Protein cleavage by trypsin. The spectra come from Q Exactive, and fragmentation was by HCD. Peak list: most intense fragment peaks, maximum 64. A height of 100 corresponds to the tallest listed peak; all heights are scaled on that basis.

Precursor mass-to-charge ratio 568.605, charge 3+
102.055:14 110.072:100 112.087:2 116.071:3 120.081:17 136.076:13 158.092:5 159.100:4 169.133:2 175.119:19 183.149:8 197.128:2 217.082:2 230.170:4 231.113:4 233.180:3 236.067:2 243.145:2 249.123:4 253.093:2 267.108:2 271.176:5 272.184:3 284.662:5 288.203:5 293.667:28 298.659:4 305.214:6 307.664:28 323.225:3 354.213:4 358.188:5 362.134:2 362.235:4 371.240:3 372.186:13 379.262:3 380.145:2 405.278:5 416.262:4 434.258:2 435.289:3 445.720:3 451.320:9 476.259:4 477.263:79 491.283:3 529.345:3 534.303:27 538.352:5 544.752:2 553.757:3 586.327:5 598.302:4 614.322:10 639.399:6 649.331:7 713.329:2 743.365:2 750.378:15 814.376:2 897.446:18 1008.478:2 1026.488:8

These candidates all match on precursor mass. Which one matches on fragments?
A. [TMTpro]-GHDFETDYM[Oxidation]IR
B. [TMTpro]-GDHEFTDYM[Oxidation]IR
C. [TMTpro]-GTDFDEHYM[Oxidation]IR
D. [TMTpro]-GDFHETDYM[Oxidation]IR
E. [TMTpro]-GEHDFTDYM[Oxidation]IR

Choose B, [TMTpro]-GDHEFTDYM[Oxidation]IR. Matching the b and y ions to the spectrum gives 10 for A, 13 for B, 5 for C, 9 for D and 11 for E.

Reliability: almost certain, 99%
Fragment matches: 175.119 [y1+], 288.203 [y2+], 598.302 [y4+], 713.329 [y5+], 814.376 [y6+], 362.235 [b1+], 477.263 [b2+], 614.322 [b3+], 307.664 [b3++], 743.365 [b4+], 372.186 [b4++], 445.720 [b5++], 553.757 [b7++], 158.092 [y1-NH3+], 271.176 [y2-NH3+], 371.240 [y3-CH4SO+], 534.303 [y4-CH4SO+], 649.331 [y5-CH4SO+], 750.378 [y6-CH4SO+], 897.446 [y7-CH4SO+], 1026.488 [y8-CH4SO+], 298.659 [b3-H2O++], 544.752 [b7-H2O++], 586.327 [a3+], 217.082 [internal-TD], 231.113 [internal-FT-H2O], 249.123 [internal-FT], 253.093 [internal-DH], 267.108 [internal-HE], 362.134 [internal-TDY-H2O], 380.145 [internal-TDY], 102.055 [Imm-E], 110.072 [Imm-H], 112.087 [Imm-R-NH3], 120.081 [Imm-F], 136.076 [Imm-Y], 305.214 [cleaved tag]